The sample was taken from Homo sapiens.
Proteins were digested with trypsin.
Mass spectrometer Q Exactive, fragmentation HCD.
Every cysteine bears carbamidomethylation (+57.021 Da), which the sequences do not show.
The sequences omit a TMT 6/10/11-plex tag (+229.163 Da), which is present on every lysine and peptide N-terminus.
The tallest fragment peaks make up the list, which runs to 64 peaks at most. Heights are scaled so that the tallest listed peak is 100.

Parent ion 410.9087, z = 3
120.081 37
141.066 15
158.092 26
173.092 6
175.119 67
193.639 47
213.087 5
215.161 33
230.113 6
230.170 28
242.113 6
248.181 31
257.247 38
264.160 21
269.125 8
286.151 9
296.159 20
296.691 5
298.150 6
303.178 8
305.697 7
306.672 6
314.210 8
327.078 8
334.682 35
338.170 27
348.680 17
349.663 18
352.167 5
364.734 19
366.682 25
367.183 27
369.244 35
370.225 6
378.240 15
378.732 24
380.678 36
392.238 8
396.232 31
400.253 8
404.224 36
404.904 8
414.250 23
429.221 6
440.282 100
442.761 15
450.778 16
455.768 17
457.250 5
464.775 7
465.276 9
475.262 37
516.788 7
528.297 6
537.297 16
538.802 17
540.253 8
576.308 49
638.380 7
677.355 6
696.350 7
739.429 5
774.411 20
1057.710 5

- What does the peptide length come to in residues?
  The peptide has 9 residues.

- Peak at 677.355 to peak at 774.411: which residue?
  Taking the difference yields 97.056, in agreement with proline (P), residue mass 97.053.

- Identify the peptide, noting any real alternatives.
  RAPTTATQR
Reliability: confident, 99%

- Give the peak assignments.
  y1-NH3 (158.092); internal TA (173.092); y1 (175.119); b1 2+ (193.639); internal TQ (230.113); intact tag (230.170); y2-NH3 (286.151); y2 (303.178); b5 2+ (378.732); y3 (404.224); parent-H2O 3+ (404.904); b6 2+ (414.250); b2-NH3 (440.282); b7-H2O 2+ (455.768); y4-H2O (457.250); b7 2+ (464.775); b7 2+ isotope (465.276); y4 (475.262); y5 (576.308); b4-NH3 (638.380); y6 (677.355); b5-NH3 (739.429); y7 (774.411)

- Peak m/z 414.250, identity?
  The peak at m/z 414.250 is assigned to b6 2+, which represents the first 6 residues (RAPTTA), charge 2+.

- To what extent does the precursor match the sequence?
  The calculated m/z comes out at 410.9087, for an error of 0.0 ppm.